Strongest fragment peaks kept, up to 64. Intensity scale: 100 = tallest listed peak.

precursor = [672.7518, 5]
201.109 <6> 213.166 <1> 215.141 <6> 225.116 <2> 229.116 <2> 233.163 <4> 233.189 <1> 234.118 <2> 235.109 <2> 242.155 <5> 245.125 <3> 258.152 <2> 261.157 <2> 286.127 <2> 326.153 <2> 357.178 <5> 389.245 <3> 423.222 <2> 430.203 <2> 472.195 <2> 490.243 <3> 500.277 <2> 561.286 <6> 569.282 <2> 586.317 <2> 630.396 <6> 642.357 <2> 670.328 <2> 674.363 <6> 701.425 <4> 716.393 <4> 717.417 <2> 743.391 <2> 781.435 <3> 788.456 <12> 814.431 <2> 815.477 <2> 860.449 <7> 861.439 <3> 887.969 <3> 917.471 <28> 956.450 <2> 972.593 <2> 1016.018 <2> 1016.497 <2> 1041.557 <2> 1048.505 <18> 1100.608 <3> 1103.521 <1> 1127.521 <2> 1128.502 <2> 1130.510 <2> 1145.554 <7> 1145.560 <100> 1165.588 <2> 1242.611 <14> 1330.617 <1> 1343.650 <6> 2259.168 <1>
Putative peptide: IFLQDVKKPEKDEWGC(cam)GVEALESALQLEK
Certainty: fairly high
Mass error: +3.2 ppm; Bonds covered: 10 of 28; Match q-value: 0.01; Observed mass: 3358.723 Da
Fragment assignments:
- 389.245: y3
- 630.396: y5
- 701.425: y6
- 788.456: y7
- 261.157: b2
- 716.393: b6
- 972.593: b8
- 586.317: b14+++
- 1016.018: b17++
- 1165.588: b20++
- 500.277: y4-NH3
- 233.163: a2

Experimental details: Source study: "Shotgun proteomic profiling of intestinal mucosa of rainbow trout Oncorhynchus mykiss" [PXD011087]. Sampled organism(s): Oncorhynchus mykiss. Conditions of this sample: material: posterior intestinal mucosa; treatment: Yersinia ruckeri biotype 1 (CSF007-82) bath exposure; time: 3 days post exposure; extract: FASP tryptic digest. The enzyme used for digestion was trypsin. The mass spectrometer used for acquisition was TripleTOF 5600.